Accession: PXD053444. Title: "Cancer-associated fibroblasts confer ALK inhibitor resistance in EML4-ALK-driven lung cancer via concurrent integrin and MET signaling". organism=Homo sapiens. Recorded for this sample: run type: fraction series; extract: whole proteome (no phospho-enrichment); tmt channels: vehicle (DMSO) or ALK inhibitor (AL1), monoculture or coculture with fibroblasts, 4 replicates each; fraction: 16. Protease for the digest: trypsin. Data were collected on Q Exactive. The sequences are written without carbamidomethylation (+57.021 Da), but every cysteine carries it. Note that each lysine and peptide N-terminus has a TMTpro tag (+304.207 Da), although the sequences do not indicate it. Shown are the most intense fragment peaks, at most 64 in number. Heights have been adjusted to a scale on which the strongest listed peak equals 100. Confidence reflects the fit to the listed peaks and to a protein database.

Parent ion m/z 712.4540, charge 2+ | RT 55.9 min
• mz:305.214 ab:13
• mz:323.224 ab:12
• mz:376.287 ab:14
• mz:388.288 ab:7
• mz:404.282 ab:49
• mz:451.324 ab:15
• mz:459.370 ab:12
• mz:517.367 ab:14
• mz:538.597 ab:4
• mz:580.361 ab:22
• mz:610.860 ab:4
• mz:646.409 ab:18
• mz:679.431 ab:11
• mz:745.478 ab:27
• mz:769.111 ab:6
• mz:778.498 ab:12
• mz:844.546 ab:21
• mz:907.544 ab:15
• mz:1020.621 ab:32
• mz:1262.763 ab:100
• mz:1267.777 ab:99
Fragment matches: 451.32 = y(1) +K, 580.36 = y(2) +E, 679.43 = y(3) +V, 778.50 = y(4) +V, 907.54 = y(5) +E, 1020.62 = y(6) +I, 404.28 = b(1) +V, 517.37 = b(2) +I, 646.41 = b(3) +E, 745.48 = b(4) +V, 844.55 = b(5) +V, 376.29 = a(1), 305.21 = intact tag
Ranking:
#1 VIEVVEK (prob. 98%)
Calculated monoisotopic mass: 1422.8943 Da
Precursor error: -0.6 ppm
Bond coverage: 6 of 6
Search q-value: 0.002
Protein: RING finger protein 17 (RNF17, Q9BXT8)
Location: 186-192
Organism: Homo sapiens
Observed mass: 1422.893 Da
Order taken from the database: none